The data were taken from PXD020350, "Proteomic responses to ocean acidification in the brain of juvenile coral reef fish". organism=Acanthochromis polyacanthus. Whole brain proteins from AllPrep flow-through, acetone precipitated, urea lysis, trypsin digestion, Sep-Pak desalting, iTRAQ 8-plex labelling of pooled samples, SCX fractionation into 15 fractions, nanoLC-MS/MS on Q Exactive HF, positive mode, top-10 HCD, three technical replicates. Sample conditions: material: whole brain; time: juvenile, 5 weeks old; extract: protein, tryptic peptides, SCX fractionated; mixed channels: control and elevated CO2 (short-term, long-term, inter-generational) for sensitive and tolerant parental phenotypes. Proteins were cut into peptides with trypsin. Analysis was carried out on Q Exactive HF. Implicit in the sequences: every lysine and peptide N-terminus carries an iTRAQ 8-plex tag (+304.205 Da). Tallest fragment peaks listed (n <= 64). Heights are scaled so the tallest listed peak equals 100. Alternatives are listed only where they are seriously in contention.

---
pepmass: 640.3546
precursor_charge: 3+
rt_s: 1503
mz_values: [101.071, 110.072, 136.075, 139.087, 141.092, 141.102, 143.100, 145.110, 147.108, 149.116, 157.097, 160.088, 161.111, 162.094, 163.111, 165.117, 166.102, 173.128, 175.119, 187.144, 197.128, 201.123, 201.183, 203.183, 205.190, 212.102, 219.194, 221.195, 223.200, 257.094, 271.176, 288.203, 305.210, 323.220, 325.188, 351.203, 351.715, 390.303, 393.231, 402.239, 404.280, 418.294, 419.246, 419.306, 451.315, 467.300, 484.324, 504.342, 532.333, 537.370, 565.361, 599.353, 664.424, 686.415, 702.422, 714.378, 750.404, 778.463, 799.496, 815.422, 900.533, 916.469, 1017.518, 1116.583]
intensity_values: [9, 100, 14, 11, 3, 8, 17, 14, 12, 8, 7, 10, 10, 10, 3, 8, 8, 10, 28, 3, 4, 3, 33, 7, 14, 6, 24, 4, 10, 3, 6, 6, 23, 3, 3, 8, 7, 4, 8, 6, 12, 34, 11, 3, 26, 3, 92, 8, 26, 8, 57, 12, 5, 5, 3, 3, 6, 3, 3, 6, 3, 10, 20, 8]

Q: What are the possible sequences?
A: IFHTVTTTDDPVIR, almost certain

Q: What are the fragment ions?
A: 175.119 [y1], 288.203 [y2], 484.324 [y4], 599.353 [y5], 714.378 [y6], 815.422 [y7], 916.469 [y8], 1017.518 [y9], 1116.583 [y10], 418.294 [b1], 565.361 [b2], 702.422 [b3], 351.715 [b3²⁺], 402.239 [b4²⁺], 271.176 [y2-NH3], 467.300 [y4-NH3], 393.231 [b4-H2O²⁺], 390.303 [a1], 537.370 [a2], 173.128 [internal TV-CO], 197.128 [internal PV], 201.123 [internal TV], 110.072 [imm(H)], 305.210 [whole tag]

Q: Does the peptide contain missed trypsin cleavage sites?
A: None present.

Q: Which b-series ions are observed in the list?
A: b1, b2, b3 and b4.

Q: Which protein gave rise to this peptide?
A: Eukaryotic translation initiation factor 3 subunit D (EIF3D, A0A3Q1ED61), residues 226 to 239.